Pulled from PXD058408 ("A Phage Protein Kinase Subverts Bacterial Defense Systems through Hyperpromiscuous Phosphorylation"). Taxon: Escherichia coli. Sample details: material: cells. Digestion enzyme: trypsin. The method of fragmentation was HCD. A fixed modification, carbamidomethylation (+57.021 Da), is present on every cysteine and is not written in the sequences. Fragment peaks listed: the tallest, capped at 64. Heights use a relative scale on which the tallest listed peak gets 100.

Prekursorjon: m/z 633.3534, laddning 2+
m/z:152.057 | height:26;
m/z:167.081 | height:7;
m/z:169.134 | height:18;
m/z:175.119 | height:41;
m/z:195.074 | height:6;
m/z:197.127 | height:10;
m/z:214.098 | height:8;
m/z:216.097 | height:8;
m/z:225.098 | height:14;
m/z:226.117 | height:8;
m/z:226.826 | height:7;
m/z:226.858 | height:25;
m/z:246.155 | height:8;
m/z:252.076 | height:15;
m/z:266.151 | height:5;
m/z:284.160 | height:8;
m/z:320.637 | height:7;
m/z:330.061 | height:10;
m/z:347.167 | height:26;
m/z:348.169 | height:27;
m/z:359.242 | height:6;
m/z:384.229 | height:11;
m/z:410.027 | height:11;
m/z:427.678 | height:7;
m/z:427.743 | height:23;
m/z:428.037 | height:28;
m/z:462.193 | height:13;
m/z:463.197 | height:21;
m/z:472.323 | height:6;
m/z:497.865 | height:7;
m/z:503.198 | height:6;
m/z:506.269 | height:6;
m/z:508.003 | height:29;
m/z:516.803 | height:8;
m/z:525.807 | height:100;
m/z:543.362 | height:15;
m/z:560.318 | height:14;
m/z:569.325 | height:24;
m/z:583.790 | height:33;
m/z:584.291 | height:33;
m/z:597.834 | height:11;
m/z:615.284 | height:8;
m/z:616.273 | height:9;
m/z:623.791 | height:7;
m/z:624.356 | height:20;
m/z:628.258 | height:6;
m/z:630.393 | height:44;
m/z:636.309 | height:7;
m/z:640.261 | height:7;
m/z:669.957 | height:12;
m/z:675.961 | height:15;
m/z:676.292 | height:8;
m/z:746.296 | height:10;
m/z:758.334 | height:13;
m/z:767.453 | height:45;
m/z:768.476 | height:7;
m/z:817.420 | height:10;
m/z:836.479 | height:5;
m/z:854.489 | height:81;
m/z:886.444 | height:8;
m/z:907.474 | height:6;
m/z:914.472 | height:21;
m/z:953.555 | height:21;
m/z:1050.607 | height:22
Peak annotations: 525.807 = y10²⁺, 854.489 = y8, 767.453 = y7, 630.393 = y6, 175.119 = y1, 569.325 = y11²⁺, 427.743 = y8²⁺, 1050.607 = y10, 953.555 = y9, 624.356 = precursor-H2O²⁺, 169.134 = internal-PV-CO, 543.362 = y5, 225.098 = internal-SH, 560.318 = y11-H2O²⁺, 597.834 = y12²⁺, 384.229 = y7²⁺, 197.127 = internal-PV, 516.803 = y10-H2O²⁺, 284.160 = internal-SPV, 216.097 = b3, 246.155 = y2, 636.309 = b7, 359.242 = y3, 907.474 = b10, 472.323 = y4, 266.151 = internal-SPV-H2O, 836.479 = y8-H2O
Top hit: AGSPVSHSALIAR
Assignment confidence: 0.99
Modifications: none; Formula: C54H92N18O17; Monoisotopic mass: 1264.6888 Da; Precursor error: +2.7 ppm; Backbone bonds with an ion: 12 of 12; Protein match: PEP-dependent dihydroxyacetone kinase, phosphoryl donor subunit DhaM (dhaM, P37349); Organism: Escherichia coli; Order taken from the database: none